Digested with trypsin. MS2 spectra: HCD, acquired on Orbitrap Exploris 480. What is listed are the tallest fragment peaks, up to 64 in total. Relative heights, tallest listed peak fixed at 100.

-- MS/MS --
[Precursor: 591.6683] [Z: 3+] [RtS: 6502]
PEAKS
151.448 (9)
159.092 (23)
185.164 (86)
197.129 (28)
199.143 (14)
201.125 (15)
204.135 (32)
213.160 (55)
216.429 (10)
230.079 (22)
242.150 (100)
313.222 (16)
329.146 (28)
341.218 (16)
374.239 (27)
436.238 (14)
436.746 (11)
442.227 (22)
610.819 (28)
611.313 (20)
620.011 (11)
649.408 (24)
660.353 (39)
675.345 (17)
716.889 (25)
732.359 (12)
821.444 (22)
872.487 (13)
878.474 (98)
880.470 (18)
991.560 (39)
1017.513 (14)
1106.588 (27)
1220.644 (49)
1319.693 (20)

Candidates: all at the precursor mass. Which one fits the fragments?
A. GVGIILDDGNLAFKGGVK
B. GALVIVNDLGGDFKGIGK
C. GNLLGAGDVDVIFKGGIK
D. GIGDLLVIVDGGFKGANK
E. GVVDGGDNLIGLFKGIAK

Candidate B: GALVIVNDLGGDFKGIGK. Match counts for b and y ions: 2 for A, 14 for B, 2 for C, 0 for D and 0 for E.

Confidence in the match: near certain
Annotated peaks: int(LV-CO) at 185.16, y2 at 204.14, int(LV) at 213.16, int(ND) at 230.08, b3 at 242.15, a4 at 313.22, int(VND) at 329.15, b4 at 341.22, y4 at 374.24, int(IVND) at 442.23, y12^2+ at 610.82, y6 at 649.41, y13^2+ at 660.35, y14^2+ at 716.89, y8 at 821.44, y9 at 878.47, y10 at 991.56, y11 at 1106.59, y12 at 1220.64, y13 at 1319.69